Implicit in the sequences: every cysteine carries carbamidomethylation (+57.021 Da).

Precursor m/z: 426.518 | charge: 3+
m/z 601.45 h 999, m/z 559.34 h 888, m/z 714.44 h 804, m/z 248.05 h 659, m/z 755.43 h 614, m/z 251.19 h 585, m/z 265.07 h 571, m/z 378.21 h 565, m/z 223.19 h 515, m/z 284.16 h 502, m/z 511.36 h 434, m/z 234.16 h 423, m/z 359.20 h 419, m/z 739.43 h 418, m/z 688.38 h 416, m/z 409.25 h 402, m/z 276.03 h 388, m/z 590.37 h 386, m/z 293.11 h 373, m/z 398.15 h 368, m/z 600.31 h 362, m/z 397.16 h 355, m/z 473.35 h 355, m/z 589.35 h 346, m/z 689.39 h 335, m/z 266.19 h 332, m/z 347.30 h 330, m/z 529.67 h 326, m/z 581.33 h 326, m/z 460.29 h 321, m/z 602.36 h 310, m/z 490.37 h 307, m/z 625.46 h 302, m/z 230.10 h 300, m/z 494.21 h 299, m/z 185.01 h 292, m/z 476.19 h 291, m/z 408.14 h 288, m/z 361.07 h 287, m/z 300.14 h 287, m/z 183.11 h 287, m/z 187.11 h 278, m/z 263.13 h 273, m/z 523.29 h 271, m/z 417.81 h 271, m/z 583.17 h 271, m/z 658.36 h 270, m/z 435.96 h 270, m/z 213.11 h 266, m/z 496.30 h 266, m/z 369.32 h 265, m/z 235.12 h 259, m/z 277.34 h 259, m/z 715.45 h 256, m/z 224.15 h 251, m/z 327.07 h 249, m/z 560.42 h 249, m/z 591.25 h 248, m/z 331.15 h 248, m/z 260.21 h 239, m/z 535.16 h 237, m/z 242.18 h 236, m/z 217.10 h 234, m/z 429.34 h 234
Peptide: SCCDPFNIHK
Certainty: almost certain, 99%
Mods: only the fixed ones | Monoisotopic mass: 1276.5329 Da | Intensity explained: 17% | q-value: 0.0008 | Protein's organism: Mus musculus | Measured neutral mass: 1276.532 Da | Order taken from the database: S1-C2, H9-K10
Annotated peaks:
b2	248.05
y2	284.16
y6^2+	378.21
y3	397.16
b3	408.14
y7^2+	435.96
y4	511.36
y5	658.36
y6	755.43

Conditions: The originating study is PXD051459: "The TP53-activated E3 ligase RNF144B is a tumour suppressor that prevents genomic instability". The origin of the sample is Mus musculus. Sample details: material: oncogene-expressing (E1A, HRas G12V) mouse embryonic fibroblasts; genotype: control shRNA (Renilla); medium: DMEM with 10% FBS. The peptides come from proteins digested with trypsin. Run on Orbitrap Eclipse, fragmented with HCD. The fragment scans are low resolution (about ±0.5 m/z).